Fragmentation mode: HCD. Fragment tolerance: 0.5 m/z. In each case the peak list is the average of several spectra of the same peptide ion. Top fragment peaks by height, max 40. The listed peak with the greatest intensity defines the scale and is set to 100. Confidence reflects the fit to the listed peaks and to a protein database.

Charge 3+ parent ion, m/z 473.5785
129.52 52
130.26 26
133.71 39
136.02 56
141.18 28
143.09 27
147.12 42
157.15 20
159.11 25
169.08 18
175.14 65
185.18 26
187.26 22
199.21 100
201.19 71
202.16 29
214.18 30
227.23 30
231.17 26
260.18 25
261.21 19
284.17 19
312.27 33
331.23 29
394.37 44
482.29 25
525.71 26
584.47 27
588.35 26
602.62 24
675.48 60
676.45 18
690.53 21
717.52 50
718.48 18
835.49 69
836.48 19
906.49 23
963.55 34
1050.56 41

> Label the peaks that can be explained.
{"y1 +R": 175.14, "y2 +H": 312.27, "y4 +LY": 588.35, "y5 +S": 675.48, "y6 +C[Carbamidomethyl]": 835.49, "y7 +A": 906.49, "y8 +G": 963.55, "y8^2": 482.29, "y9 +S": 1050.56, "y9^2": 525.71, "b2 +LI": 227.23, "b4^2 +AA": 185.18, "b7 +SGA": 584.47, "a2": 199.21, "immonium Y": 136.02, "y5 iso1": 676.45, "y6 iso1": 836.48}

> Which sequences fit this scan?
LIAASGAC[Carbamidomethyl]SLYHR
Confidence: confident

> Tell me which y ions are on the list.
y1, y2, y4, y5, y6, y7, y8 and y9.